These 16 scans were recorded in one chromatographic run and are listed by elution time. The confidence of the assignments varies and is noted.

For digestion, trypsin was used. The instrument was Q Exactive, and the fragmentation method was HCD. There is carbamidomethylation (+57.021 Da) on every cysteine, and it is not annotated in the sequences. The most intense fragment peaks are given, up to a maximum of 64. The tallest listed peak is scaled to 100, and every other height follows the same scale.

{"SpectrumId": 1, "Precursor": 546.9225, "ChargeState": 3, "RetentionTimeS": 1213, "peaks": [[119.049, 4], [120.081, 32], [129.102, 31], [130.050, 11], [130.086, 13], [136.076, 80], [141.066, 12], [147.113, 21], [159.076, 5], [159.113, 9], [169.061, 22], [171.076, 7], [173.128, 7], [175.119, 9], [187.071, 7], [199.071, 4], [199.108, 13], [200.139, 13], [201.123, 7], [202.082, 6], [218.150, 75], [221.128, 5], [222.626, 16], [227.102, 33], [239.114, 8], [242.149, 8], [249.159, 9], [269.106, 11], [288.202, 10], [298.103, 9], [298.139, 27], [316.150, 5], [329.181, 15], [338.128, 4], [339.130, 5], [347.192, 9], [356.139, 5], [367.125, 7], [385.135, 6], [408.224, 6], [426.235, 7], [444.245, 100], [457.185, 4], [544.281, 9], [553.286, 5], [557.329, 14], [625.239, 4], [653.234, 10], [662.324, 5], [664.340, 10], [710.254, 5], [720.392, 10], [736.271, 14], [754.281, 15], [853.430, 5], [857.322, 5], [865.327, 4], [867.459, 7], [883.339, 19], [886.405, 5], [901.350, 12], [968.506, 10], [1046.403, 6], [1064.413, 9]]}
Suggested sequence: unknown

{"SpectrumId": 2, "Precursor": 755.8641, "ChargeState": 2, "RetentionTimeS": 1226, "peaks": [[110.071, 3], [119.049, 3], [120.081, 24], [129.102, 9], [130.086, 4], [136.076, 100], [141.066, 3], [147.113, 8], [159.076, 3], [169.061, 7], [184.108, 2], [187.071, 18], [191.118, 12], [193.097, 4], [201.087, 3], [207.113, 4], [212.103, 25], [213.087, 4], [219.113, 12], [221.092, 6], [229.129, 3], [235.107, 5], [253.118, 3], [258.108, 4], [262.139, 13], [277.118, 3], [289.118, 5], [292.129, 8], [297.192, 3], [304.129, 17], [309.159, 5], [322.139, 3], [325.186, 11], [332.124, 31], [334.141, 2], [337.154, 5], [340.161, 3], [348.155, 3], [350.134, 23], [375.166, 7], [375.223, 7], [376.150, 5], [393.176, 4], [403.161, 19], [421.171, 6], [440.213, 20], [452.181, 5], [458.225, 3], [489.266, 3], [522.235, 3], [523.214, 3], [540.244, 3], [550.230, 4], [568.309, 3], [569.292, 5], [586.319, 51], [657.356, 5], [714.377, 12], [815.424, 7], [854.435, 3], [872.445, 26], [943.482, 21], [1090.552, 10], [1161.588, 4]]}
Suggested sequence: NEDYFKGAPNIDK - 95%
Theoretical neutral mass: 1509.7100 Da
Explained intensity: 43%
Labelled peaks:
* 120.081 = F immonium
* 129.102 = y1-H2O
* 130.086 = y1-NH3
* 136.076 = Y immonium
* 147.113 = y1
* 262.139 = y2
* 325.186 = internal-PNI
* 340.161 = internal-GAPN
* 375.223 = y3
* 440.213 = internal-PNID
* 489.266 = y4
* 568.309 = y5-H2O
* 569.292 = y5-NH3
* 586.319 = y5
* 657.356 = y6
* 714.377 = y7

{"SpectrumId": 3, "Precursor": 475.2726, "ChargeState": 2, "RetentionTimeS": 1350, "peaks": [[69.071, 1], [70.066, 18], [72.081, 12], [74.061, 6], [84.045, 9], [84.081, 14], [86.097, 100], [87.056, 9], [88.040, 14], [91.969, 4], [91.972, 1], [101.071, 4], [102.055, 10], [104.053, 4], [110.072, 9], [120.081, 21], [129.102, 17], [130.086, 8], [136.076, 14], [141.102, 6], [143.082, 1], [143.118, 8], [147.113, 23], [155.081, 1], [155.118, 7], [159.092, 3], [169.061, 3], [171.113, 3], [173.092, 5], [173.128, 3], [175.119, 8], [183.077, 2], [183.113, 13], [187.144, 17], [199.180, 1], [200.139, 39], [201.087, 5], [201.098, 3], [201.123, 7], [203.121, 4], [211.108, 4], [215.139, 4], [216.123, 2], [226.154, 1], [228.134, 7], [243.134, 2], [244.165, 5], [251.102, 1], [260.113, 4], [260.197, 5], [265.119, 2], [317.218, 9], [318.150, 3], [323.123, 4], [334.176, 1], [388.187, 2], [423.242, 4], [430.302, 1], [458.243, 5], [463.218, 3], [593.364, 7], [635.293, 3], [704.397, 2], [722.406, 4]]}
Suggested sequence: NLEYLGIK - 95%
Theoretical neutral mass: 948.5280 Da
Explained intensity: 58%
Labelled peaks:
* 84.045 = E-H2O immonium
* 84.081 = K-NH3 immonium
* 86.097 = L/I immonium
* 87.056 = a1
* 102.055 = E immonium
* 129.102 = y1-H2O
* 130.086 = y1-NH3
* 136.076 = Y immonium
* 143.118 = internal-LG-CO
* 147.113 = y1
* 171.113 = internal-LG
* 200.139 = a2
* 211.108 = b2-NH3
* 215.139 = internal-LE-CO
* 228.134 = b2
* 243.134 = internal-LE
* 260.197 = y2
* 317.218 = y3
* 334.176 = internal-YLG
* 430.302 = y4
* 463.218 = internal-EYLG
* 593.364 = y5
* 704.397 = y6-H2O
* 722.406 = y6

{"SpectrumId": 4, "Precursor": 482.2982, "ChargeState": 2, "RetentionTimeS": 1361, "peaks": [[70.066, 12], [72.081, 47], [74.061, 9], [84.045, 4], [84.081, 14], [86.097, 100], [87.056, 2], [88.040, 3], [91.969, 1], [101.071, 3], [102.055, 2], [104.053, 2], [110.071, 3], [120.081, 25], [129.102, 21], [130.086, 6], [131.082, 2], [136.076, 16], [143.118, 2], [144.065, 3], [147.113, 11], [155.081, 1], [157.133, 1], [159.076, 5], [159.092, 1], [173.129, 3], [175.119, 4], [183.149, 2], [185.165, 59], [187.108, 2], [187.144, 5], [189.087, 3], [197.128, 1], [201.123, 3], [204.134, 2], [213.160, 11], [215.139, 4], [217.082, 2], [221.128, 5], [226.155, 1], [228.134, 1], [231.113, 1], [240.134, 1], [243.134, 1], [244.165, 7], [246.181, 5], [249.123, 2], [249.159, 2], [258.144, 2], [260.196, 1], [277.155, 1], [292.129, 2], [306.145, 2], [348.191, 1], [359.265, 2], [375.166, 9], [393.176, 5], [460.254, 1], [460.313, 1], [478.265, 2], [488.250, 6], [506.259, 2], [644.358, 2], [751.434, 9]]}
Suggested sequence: LVSGFTIVK - 65%
Labelled peaks:
* 72.081 = V immonium
* 74.061 = T immonium
* 84.081 = K-NH3 immonium
* 86.097 = L/I immonium
* 120.081 = F immonium
* 129.102 = y1-H2O
* 130.086 = y1-NH3
* 147.113 = y1
* 185.165 = a2
* 187.108 = internal-VS
* 187.144 = internal-TI-CO
* 197.128 = internal-TI-H2O
* 213.160 = b2
* 215.139 = internal-TI
* 221.128 = internal-FT-CO
* 231.113 = internal-FT-H2O
* 246.181 = y2
* 249.123 = internal-FT
* 292.129 = internal-SGF
* 306.145 = internal-GFT
* 359.265 = y3
* 393.176 = internal-SGFT
* 460.313 = y4
* 751.434 = y7

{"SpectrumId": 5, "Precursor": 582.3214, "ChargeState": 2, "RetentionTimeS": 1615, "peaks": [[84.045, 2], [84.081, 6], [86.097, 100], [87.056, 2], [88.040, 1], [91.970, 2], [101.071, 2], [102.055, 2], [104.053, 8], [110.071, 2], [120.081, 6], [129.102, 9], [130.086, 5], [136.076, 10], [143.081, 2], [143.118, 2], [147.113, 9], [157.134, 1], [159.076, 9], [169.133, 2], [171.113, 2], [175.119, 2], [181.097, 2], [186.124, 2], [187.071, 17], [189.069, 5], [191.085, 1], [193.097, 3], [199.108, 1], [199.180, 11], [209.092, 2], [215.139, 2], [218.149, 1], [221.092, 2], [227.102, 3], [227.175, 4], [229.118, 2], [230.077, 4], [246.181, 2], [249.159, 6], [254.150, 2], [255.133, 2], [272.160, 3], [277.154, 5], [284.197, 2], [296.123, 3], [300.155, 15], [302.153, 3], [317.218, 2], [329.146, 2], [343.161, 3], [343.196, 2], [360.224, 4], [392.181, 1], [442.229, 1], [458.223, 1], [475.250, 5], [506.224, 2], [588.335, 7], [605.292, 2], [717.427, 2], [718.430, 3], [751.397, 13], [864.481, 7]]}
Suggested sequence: DAIIYIDNVK - 98%
Theoretical neutral mass: 1162.6234 Da
Explained intensity: 77%
Labelled peaks:
* 84.081 = K-NH3 immonium
* 86.097 = L/I immonium
* 87.056 = N immonium
* 88.040 = a1
* 129.102 = y1-H2O
* 130.086 = y1-NH3
* 136.076 = Y immonium
* 147.113 = y1
* 159.076 = a2
* 187.071 = b2
* 199.180 = internal-II-CO
* 227.175 = internal-II
* 229.118 = internal-ID
* 230.077 = internal-DN
* 246.181 = y2
* 249.159 = internal-IY-CO
* 272.160 = a3
* 277.154 = internal-IY
* 300.155 = b3
* 329.146 = internal-DNV
* 343.161 = internal-IDN
* 343.196 = y3-NH3
* 360.224 = y3
* 392.181 = internal-YID
* 442.229 = internal-IDNV
* 458.223 = y4-NH3
* 475.250 = y4
* 506.224 = internal-YIDN
* 588.335 = y5
* 751.397 = y6
* 864.481 = y7

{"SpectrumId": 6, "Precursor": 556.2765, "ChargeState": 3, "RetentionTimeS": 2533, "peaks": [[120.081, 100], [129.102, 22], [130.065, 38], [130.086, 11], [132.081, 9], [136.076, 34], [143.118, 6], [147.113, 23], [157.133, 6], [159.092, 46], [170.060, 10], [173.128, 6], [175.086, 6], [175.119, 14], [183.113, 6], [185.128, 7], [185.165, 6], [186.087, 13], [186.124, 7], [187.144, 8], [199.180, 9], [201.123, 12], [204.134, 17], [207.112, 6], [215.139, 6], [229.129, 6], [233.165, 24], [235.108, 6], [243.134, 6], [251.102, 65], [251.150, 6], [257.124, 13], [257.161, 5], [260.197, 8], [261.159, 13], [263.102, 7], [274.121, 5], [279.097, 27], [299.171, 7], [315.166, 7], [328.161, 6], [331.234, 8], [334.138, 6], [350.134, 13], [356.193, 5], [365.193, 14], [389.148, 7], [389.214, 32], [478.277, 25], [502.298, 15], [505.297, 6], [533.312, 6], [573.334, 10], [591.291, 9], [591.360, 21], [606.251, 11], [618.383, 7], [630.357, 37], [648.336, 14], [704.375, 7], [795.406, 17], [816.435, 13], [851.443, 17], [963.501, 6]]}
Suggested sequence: no confident match

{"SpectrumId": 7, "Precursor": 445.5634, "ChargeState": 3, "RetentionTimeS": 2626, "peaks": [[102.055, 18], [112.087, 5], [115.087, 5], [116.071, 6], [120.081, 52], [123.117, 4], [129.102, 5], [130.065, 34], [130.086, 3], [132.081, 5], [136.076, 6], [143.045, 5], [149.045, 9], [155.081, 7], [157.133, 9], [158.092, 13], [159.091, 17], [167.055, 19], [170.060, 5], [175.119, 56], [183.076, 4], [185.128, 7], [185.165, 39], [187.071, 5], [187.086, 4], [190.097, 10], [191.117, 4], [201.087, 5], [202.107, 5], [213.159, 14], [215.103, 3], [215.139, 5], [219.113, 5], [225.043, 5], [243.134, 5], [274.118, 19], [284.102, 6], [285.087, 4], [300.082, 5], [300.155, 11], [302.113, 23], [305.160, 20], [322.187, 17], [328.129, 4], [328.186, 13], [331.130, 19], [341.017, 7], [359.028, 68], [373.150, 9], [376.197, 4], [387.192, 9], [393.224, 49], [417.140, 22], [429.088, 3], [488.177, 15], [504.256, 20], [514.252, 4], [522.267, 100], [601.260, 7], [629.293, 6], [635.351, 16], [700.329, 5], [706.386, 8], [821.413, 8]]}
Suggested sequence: DSIPGMVIEAFR - 95%
Theoretical neutral mass: 1333.6700 Da
Explained intensity: 42%
From protein: DNA-directed RNA polymerase subunit beta' (rpoC, A0AAI9NYX3)
Labelled peaks:
* 102.055 = E immonium
* 112.087 = R-NH3 immonium
* 120.081 = F immonium
* 158.092 = y1-NH3
* 175.119 = y1
* 305.160 = y2-NH3
* 322.187 = y2
* 376.197 = y3-NH3
* 393.224 = y3
* 504.256 = y4-H2O
* 522.267 = y4
* 601.260 = b6
* 635.351 = y5
* 700.329 = b7

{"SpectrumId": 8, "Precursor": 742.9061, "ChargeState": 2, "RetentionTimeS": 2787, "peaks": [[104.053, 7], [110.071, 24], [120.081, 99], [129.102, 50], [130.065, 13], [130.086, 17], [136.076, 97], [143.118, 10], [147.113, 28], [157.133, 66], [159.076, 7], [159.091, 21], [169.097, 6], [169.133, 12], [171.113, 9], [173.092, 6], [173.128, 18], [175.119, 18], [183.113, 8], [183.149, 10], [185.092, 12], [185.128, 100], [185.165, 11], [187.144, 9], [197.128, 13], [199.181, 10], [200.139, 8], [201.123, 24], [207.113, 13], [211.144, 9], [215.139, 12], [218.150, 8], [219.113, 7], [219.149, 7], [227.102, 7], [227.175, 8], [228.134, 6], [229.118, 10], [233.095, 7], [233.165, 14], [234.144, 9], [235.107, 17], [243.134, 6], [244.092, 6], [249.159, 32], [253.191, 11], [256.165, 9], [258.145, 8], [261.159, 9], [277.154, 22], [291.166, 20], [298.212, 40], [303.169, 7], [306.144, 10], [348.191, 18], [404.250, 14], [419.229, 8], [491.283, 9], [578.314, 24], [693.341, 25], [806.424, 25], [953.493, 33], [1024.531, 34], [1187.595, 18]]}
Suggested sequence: no reliable match

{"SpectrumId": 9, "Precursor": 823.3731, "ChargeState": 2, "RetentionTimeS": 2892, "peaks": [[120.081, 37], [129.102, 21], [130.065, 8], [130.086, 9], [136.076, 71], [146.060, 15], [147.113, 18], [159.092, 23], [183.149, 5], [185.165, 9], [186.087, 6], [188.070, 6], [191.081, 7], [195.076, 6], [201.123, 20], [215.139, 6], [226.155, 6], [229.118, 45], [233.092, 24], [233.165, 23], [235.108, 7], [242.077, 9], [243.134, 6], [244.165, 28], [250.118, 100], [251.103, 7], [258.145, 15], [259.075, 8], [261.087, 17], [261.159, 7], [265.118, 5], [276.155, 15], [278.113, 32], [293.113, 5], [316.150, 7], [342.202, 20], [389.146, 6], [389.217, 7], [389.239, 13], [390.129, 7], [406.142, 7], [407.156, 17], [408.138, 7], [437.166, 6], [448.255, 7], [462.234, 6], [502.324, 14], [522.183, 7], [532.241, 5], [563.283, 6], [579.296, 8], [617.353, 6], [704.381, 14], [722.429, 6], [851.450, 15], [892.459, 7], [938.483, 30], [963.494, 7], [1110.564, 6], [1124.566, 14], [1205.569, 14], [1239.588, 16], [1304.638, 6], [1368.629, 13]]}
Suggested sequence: unknown
Seems to contain ions of: FIQM[+15.9949]FADVVMGFPK/2 at m/z 823.41, with y1 147.113, y2 244.165, b2 261.159, b3 389.217, y4 448.255, y5 579.296, y8 892.459, y9 963.494, y10 1110.564

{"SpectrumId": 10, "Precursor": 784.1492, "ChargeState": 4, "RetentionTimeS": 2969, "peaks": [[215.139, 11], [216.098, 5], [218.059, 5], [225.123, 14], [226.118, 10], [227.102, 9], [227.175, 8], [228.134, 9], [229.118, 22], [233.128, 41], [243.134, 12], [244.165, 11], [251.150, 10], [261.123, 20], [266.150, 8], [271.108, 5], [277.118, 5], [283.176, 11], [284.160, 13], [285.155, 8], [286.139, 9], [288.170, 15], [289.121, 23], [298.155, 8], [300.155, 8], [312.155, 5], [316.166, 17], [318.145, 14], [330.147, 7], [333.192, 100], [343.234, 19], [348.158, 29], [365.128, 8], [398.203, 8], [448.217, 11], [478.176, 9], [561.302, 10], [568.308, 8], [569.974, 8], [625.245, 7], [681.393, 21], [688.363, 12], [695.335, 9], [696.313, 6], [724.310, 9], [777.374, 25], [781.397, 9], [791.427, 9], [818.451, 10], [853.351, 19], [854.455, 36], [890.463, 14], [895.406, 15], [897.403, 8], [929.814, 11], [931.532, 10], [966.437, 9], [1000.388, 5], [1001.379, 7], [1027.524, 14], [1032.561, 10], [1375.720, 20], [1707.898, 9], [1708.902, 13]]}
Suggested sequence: SIM[+15.9949]PYGCFVEILPGKDGLLHISEIDWK - 90%
Theoretical neutral mass: 3132.5664 Da
Explained intensity: 45%
Labelled peaks:
* 216.098 = y3-NH3++
* 283.176 = internal-PGK
* 284.160 = b3-CH4SO
* 286.139 = internal-DGL
* 316.166 = y2-NH3
* 318.145 = internal-PYG
* 330.147 = b3-H2O
* 333.192 = y2
* 348.158 = b3
* 365.128 = internal-GCF
* 398.203 = internal-PGKD
* 448.217 = y3
* 478.176 = internal-PYGC
* 561.302 = y4
* 568.308 = internal-PGKDGL
* 569.974 = y15+++
* 625.245 = internal-PYGCF
* 724.310 = internal-PYGCFV
* 777.374 = y6
* 854.455 = y15++
* 890.463 = y7
* 1027.524 = y8
* 1707.898 = y15
* 1708.902 = y15 M+1

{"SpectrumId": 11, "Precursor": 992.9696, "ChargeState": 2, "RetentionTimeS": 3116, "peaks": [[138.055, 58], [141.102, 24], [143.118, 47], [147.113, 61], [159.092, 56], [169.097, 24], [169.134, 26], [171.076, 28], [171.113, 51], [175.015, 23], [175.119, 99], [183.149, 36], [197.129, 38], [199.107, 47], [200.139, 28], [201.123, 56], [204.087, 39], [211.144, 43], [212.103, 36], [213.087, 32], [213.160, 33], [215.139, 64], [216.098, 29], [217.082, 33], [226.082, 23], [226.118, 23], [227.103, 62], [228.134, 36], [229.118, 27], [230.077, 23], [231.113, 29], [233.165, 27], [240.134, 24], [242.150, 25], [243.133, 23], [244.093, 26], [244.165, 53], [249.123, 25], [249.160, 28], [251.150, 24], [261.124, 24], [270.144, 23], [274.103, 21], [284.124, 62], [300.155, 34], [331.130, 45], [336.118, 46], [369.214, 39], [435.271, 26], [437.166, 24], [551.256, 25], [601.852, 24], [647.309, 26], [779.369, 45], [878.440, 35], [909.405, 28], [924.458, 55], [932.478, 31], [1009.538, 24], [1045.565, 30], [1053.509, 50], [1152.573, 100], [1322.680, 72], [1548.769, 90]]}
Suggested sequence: YGDTPEGIVESCLEFLR - 99%
Theoretical neutral mass: 1983.9248 Da
Explained intensity: 28%
Labelled peaks:
* 175.119 = y1
* 274.103 = internal-GDT
* 284.124 = internal-PEG
* 300.155 = internal-EGI
* 336.118 = b3
* 435.271 = y3
* 437.166 = b4
* 924.458 = y7
* 1053.509 = y8
* 1152.573 = y9
* 1322.680 = y11
* 1548.769 = y13

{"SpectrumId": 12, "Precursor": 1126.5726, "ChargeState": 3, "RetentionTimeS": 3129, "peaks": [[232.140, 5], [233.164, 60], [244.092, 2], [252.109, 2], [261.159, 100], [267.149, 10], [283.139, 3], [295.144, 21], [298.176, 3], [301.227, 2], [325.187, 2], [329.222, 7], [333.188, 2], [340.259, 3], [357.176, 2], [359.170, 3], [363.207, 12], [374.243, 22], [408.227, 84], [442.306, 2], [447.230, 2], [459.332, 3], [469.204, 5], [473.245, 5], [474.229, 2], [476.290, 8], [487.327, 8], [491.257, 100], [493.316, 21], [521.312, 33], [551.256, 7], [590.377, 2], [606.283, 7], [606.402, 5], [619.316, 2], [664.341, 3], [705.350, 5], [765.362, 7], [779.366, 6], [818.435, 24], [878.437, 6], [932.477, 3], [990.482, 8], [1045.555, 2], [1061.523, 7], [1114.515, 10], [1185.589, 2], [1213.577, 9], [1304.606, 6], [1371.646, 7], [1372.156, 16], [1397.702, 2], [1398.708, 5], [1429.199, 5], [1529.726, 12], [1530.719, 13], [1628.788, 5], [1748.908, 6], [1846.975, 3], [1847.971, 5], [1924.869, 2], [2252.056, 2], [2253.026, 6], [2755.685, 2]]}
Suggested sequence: unknown

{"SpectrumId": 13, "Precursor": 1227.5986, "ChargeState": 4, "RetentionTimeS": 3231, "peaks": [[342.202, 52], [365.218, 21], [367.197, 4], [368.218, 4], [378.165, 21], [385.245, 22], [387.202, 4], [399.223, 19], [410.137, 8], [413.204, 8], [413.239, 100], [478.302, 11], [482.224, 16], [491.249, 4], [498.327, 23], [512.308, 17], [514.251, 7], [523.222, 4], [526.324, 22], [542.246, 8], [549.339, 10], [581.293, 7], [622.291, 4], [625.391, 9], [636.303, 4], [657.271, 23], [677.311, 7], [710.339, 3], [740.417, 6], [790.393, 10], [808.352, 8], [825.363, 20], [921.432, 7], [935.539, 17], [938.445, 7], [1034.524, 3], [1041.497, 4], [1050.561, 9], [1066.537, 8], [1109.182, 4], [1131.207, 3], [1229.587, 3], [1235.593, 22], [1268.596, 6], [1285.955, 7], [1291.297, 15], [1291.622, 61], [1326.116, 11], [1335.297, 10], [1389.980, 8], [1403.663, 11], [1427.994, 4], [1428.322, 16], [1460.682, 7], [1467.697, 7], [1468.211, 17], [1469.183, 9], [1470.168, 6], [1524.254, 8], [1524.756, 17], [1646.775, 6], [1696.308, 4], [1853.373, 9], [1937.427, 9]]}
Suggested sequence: no confident match

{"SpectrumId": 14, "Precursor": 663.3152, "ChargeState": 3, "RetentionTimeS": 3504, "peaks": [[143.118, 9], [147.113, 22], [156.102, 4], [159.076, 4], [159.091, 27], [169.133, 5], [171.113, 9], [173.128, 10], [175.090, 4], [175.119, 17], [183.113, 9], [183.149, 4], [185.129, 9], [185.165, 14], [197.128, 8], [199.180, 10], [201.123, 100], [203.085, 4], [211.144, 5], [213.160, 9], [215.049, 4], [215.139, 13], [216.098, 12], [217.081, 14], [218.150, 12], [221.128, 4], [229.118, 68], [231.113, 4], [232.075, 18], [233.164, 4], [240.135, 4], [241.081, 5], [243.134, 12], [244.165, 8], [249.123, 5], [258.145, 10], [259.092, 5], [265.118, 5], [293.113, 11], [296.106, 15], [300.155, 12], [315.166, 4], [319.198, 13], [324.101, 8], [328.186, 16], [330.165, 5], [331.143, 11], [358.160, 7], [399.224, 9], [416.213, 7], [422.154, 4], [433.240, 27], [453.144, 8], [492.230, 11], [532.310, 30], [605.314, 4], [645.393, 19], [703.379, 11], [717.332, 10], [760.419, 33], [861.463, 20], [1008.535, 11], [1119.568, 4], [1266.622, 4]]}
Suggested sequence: DLVACYEEFTDLVNTAK - 99%
Theoretical neutral mass: 1986.9245 Da
Explained intensity: 73%
Labelled peaks:
* 143.118 = internal-VA-CO
* 147.113 = y1
* 171.113 = internal-VA
* 185.165 = internal-LV-CO
* 201.123 = a2
* 213.160 = internal-LV
* 216.098 = internal-NT
* 217.081 = internal-TD
* 218.150 = y2
* 221.128 = internal-FT-CO
* 229.118 = b2
* 231.113 = internal-FT-H2O
* 232.075 = internal-AC
* 241.081 = internal-EE-H2O
* 249.123 = internal-FT
* 258.145 = y5-NH3++
* 259.092 = internal-EE
* 265.118 = internal-YE-CO
* 293.113 = internal-YE
* 296.106 = internal-CY-CO
* 315.166 = internal-VNT
* 319.198 = y3
* 324.101 = internal-CY
* 328.186 = b3
* 330.165 = internal-TDL
* 331.143 = internal-VAC
* 399.224 = b4
* 416.213 = y4-NH3
* 422.154 = internal-YEE
* 433.240 = y4
* 453.144 = internal-CYE
* 532.310 = y5
* 645.393 = y6
* 760.419 = y7
* 861.463 = y8
* 1008.535 = y9
* 1119.568 = y10-H2O
* 1266.622 = y11

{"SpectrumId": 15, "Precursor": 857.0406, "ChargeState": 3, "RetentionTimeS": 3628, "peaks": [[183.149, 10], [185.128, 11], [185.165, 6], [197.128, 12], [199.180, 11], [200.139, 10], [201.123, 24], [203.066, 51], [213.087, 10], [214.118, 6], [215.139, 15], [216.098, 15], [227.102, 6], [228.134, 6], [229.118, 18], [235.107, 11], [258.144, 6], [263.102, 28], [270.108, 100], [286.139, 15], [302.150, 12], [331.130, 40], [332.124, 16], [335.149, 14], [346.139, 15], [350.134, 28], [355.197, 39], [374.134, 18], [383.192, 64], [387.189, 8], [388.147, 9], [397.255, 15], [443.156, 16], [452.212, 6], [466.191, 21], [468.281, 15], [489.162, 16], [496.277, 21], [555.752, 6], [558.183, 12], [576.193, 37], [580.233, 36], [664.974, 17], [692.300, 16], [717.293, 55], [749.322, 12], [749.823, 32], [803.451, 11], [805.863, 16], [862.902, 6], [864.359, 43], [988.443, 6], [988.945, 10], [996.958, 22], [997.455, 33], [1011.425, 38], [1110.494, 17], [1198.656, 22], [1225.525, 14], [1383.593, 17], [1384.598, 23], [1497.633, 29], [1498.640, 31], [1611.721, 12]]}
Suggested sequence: [-17.0265]-QDFDSPGDLINGTDVFFHDMCR - 80%
Labelled peaks:
* 270.108 = internal-PGD
* 286.139 = internal-GDL
* 332.124 = internal-FDS-H2O
* 335.149 = y2
* 346.139 = a3
* 350.134 = internal-FDS
* 374.134 = b3
* 383.192 = internal-PGDL
* 388.147 = internal-NGTD
* 466.191 = y3
* 489.162 = b4
* 496.277 = internal-PGDLI
* 558.183 = b5-H2O
* 576.193 = b5
* 749.823 = y12++
* 862.902 = y14++
* 988.443 = y17-H2O++
* 988.945 = y17-NH3++
* 997.455 = y17++
* 1225.525 = b12-NH3
* 1384.598 = y11
* 1498.640 = y12
* 1611.721 = y13

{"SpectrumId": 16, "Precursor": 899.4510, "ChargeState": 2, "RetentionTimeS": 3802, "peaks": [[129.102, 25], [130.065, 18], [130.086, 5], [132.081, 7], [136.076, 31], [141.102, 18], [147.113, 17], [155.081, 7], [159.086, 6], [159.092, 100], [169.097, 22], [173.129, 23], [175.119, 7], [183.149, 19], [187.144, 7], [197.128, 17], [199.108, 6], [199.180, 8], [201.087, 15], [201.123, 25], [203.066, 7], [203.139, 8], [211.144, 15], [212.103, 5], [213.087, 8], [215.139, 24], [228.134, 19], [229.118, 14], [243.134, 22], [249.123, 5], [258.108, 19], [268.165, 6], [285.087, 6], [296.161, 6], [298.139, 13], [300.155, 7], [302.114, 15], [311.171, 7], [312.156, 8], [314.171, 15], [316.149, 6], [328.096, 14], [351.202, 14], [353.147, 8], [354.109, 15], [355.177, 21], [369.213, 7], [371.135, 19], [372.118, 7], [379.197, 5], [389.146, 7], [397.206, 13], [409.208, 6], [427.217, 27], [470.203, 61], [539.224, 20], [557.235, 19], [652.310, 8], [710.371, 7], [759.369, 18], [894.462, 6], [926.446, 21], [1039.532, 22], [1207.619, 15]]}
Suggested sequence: ELAEGPITDLPAWDSLA - 85%
Theoretical neutral mass: 1796.8832 Da
Explained intensity: 49%
Labelled peaks:
* 159.092 = W immonium
* 203.139 = y2
* 215.139 = a2
* 243.134 = b2
* 258.108 = internal-AEG
* 268.165 = internal-GPI
* 296.161 = b3-H2O
* 298.139 = internal-DSL-H2O
* 314.171 = b3
* 316.149 = internal-DSL
* 355.177 = internal-PAW
* 369.213 = internal-GPIT
* 371.135 = internal-WDS-H2O
* 389.146 = internal-WDS
* 397.206 = internal-EGPI
* 427.217 = internal-PITD
* 470.203 = internal-PAWD
* 557.235 = internal-PAWDS
* 710.371 = b7
* 759.369 = y7
* 926.446 = b9
* 1039.532 = b10
* 1207.619 = b12